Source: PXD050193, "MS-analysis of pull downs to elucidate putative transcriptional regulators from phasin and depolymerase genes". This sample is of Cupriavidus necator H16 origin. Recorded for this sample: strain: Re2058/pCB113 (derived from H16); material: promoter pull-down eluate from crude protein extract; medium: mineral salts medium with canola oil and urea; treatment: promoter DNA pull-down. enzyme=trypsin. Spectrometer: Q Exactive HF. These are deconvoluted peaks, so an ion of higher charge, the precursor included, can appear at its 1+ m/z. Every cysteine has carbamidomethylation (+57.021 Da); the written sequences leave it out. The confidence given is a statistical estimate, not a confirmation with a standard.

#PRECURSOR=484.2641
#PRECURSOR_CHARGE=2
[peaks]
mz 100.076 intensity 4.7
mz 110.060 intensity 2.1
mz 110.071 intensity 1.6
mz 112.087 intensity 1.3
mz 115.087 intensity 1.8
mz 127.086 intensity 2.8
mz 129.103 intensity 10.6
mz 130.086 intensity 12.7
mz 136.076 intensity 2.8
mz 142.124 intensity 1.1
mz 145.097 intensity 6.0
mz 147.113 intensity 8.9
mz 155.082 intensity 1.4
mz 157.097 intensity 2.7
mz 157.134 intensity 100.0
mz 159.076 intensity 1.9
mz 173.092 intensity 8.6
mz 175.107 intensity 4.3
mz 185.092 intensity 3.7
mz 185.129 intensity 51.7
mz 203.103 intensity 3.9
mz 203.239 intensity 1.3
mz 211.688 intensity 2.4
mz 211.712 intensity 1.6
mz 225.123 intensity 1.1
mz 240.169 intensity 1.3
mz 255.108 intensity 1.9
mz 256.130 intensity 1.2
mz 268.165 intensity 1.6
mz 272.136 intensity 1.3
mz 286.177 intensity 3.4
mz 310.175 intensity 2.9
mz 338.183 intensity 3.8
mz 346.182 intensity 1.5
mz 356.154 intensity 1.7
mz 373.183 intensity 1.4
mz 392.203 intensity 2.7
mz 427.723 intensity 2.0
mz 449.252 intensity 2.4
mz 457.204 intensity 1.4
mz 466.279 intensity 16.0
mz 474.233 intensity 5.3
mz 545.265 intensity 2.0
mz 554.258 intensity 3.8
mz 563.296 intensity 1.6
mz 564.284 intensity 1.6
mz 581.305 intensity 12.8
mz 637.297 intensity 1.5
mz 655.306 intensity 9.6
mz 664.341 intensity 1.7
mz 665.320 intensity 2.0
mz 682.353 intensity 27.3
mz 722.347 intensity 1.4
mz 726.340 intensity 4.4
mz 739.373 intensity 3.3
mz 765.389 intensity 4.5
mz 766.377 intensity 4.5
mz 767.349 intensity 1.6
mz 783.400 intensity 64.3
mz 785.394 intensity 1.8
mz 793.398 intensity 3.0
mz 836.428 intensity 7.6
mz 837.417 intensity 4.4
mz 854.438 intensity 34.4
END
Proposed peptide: IATTDRYK (tentative); LATTDRYK (tentative)
Observed mass: 966.514 Da
Annotated peaks for the first candidate:
ion	m/z
a2	157.13
y6	783.40
b2	185.13
y7	854.44
y5	682.35
y3	466.28
y4	581.31
y1-NH3	130.09
y1-H2O	129.10
y1	147.11
int AT	173.09
y7-H2O	836.43
int AT-CO	145.10
int TTDR	474.23
y6-NH3	766.38
y6-H2O	765.39
y7-NH3	837.42
int TT-CO	175.11
int TT	203.10
int TT-H2O	185.09
b3	286.18
y2	310.18
immonium Y	136.08
y6^2	392.20
y3-NH3	449.25
y7^2	427.72
y5-NH3	665.32
y5-H2O	664.34
b3-H2O	268.17
y4-H2O	563.30
y4-NH3	564.28
int AT-H2O	155.08
int TDR	373.18
immonium R-NH3	112.09
int DR	272.14